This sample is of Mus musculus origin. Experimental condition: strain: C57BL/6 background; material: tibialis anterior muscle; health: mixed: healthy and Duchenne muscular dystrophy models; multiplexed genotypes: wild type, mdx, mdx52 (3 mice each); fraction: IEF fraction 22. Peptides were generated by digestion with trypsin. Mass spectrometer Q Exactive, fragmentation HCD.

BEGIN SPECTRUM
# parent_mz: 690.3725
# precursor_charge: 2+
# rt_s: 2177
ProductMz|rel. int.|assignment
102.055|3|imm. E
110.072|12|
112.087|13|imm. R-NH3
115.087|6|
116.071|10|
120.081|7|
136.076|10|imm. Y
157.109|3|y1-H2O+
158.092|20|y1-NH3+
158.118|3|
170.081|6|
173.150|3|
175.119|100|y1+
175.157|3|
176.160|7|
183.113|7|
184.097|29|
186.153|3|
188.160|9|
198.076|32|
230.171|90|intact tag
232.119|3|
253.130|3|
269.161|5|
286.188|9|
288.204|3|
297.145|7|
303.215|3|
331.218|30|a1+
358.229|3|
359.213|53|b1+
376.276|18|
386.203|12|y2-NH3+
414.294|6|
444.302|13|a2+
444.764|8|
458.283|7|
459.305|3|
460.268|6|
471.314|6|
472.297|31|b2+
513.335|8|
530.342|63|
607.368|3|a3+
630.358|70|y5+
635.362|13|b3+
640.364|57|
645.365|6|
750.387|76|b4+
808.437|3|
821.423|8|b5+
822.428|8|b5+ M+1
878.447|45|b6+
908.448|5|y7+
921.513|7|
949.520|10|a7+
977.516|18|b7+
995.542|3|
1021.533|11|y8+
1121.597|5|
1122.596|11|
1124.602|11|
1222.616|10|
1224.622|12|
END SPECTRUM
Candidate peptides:
1) [TMT6plex]-ELYDAGVK[Succinyl]R (probable)
Chemical formula: C58[13C]4H99N14[15N]O20
Error: +0.7 ppm
Matched intensity: 60%
Protein: Annexin A2 (Anxa2, P07356)
Residues: 197-205